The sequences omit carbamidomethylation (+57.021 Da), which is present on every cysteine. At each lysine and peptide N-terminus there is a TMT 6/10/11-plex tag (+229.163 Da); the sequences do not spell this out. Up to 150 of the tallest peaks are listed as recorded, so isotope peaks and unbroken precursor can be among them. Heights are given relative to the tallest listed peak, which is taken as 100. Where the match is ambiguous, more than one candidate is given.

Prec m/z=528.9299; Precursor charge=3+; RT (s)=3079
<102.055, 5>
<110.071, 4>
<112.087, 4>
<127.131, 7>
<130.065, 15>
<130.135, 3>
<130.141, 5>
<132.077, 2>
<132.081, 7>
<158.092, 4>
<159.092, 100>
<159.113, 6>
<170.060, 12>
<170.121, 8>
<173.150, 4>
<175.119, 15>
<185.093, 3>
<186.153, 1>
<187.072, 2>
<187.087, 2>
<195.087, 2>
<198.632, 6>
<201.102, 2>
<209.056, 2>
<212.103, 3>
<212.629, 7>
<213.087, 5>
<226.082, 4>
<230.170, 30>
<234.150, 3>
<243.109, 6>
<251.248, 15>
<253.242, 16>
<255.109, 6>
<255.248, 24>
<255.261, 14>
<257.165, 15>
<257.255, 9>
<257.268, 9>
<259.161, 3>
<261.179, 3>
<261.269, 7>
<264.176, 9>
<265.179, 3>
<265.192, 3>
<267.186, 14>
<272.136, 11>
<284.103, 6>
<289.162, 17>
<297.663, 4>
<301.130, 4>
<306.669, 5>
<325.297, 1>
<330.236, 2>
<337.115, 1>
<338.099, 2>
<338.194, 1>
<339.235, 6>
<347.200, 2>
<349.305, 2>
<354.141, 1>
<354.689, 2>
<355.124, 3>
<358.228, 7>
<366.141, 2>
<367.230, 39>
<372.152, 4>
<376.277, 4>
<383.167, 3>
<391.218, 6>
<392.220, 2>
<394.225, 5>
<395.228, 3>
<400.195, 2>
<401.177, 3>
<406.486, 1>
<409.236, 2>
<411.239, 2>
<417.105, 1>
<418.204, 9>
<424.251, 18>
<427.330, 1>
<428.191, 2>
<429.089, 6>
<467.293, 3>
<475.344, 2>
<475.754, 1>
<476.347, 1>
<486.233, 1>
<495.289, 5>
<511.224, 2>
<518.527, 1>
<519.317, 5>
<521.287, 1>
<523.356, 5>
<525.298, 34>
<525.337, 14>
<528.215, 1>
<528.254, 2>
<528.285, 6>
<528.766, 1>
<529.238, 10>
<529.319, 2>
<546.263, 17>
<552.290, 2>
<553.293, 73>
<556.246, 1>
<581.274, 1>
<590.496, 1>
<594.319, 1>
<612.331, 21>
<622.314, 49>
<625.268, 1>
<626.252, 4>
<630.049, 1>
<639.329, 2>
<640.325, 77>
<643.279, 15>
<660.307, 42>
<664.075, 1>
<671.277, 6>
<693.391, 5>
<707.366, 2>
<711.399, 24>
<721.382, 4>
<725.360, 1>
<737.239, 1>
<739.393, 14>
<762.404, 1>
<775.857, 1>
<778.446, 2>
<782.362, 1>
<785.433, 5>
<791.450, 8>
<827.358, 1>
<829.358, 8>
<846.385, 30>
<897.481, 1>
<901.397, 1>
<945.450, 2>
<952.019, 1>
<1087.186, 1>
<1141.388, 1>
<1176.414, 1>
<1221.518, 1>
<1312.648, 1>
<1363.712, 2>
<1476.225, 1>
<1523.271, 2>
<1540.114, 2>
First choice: HGESVWNQENR
Estimated probability: 99%
Mods: only the fixed ones
Elemental formula: C64[13C]4H102N21[15N]O22
Calculated mass: 1583.7644 Da
Precursor mass error: +2.2 ppm
Share of listed intensity explained: 62%
Bond coverage: 10 of 10
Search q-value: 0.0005
Protein match: Phosphoglycerate mutase (A0A3Q2FZI5)
Protein positions: 11-21
Protein's organism: Cyprinodon variegatus
Neutral mass: 1583.768 Da
Order not shown by the fragments: none
Peak labels:
102.055 → E immonium
110.071 → H immonium
112.087 → R-17 immonium
127.131 → tag reporter
130.135 → tag reporter
130.141 → tag reporter
158.092 → y1-17
159.092 → W immonium
175.119 → y1
187.072 → int GE
212.629 → b2^2
230.170 → intact tag
243.109 → int NQ
272.136 → y2-17
289.162 → y2
301.130 → int WN
339.235 → a1
354.141 → int NQE-18
367.230 → b1
372.152 → int NQE
400.195 → y3-18
401.177 → y3-17
418.204 → y3
424.251 → b2
525.298 → a3
528.254 → y4-18
546.263 → y4
553.293 → b3
581.274 → y9^2
612.331 → a4
622.314 → b4-18
640.325 → b4
643.279 → y5-17
660.307 → y5
711.399 → a5
721.382 → b5-18
739.393 → b5
829.358 → y6-17
846.385 → y6
945.450 → y7

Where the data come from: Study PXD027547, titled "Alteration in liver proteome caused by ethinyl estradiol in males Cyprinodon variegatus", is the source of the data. organism=Cyprinodon variegatus. Recorded for this sample: run type: fraction series; material: liver; sex: male; TMT mix: 5 ethinyl estradiol 100 ng/L pools and 5 solvent control (DMSO) pools; time: 7 days exposure. The peptides result from digestion with trypsin. MS used: LTQ Orbitrap Elite.